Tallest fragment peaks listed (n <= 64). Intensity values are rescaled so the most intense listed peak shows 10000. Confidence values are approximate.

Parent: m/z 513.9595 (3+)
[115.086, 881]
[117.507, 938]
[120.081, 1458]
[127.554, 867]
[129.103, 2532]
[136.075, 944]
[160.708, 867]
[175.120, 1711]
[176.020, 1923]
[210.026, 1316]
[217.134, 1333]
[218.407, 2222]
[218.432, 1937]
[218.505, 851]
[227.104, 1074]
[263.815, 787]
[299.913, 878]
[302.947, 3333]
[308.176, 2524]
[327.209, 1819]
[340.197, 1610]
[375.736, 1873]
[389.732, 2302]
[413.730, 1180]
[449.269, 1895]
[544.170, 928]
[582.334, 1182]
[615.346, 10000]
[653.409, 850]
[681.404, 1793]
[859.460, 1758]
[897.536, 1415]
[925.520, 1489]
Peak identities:
- 175.120: y1
- 615.346: y5
- 308.176: y5²⁺
- 859.460: y7
- 582.334: b5
- 681.404: b6
- 389.732: b7²⁺
- 925.520: b8
- 653.409: a6
- 227.104: internal PE
- 120.081: immonium F
Possible identities:
* AKRPEVPFPEITR - 90%
Elemental formula: C70H114N20O19
Calculated monoisotopic mass: 1538.8569 Da
Explained intensity: 45%
Bonds covered: 5 of 12
Protein: High mobility group protein 20A (HMG20A, Q9NP66)
Location: 123-135
Protein's organism: Homo sapiens
Measured neutral mass: 1538.857 Da
Residues whose order the peaks leave open: A1-E5, P9-T12

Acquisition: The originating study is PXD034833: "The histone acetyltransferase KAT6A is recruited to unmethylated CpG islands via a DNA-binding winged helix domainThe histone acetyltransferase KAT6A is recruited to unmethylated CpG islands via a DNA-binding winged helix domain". Source organism: Homo sapiens. The sample: strain: HEK293; material: cells; extract: FLAG immunoprecipitation. Protease used: trypsin. Acquired on Q Exactive HF with HCD.